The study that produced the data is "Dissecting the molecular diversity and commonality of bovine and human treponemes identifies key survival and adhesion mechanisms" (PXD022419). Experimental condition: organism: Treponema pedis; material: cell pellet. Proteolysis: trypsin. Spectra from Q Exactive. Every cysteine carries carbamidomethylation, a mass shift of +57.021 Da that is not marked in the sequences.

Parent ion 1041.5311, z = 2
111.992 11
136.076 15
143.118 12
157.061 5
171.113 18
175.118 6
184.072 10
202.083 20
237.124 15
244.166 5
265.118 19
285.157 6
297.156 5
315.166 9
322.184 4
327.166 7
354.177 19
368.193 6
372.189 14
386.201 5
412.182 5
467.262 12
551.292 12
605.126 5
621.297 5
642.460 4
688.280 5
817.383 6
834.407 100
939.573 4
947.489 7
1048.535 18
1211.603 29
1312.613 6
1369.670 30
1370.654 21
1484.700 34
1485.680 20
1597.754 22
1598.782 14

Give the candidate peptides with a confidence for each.
AVNSLIDGTYTLPGEQTFR 99%

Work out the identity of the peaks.
175.118 is y_1, 322.184 is y_2, 551.292 is y_4, 834.407 is y_7, 947.489 is y_8, 1048.535 is y_9, 1211.603 is y_10, 1369.670 is y_12, 1484.700 is y_13, 1597.754 is y_14, 171.113 is b_2, 285.157 is b_3, 372.189 is b_4, 817.383 is y_7-NH3, 354.177 is b_4-H2O, 467.262 is b_5-H2O, 143.118 is a_2, 184.072 is internal NS-H2O, 202.083 is internal NS, 237.124 is internal TY-CO, 265.118 is internal TY, 297.156 is internal NSL-H2O, 315.166 is internal NSL, 412.182 is internal PGEQ, 136.076 is Imm-Y

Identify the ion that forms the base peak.
m/z 834.407, ion y_7, the last 7 residues (PGEQTFR), charge 1+.